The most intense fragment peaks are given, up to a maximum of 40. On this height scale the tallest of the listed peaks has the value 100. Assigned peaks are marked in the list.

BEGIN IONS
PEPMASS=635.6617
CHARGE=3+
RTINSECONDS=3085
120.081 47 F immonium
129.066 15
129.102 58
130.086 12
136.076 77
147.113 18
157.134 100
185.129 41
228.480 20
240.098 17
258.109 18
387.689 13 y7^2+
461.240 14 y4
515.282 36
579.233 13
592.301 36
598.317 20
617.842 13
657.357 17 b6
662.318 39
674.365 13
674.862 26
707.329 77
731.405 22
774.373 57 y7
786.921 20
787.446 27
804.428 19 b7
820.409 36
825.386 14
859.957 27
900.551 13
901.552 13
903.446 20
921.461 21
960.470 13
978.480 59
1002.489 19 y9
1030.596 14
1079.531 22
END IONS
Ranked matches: {"KEASLQFVVEPSEATNR": 0.90}
Modifications: none
Chemical formula: C82H133N23O29
Calculated monoisotopic mass: 1903.9640 Da
Mass error: -0.4 ppm
Intensity explained: 16%
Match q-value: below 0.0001
Protein match: Centromere protein C (CENPC, Q03188)
Measured neutral mass: 1903.963 Da
Further peaks fit a co-eluting peptide: KGTDIM[+15.9949]YTGTLDCWRK, charge 3, m/z 635.31; its peaks: y1 (147.113) | b5 (515.282) | y4 (592.301) | b6 (662.318) | y5 (707.329) | y6 (820.409) | b7 (825.386) | y7 (921.461) | y8 (978.480) | y9 (1079.531)

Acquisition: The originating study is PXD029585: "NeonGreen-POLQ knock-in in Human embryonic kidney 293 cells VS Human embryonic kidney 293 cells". The sample was taken from Homo sapiens. Sample conditions: strain: HEK-293T; material: nuclear extract; extract: mNeonGreen-Trap immunoprecipitation. Cleavage enzyme: trypsin. Spectra from Orbitrap Exploris 480, fragmentation method HCD.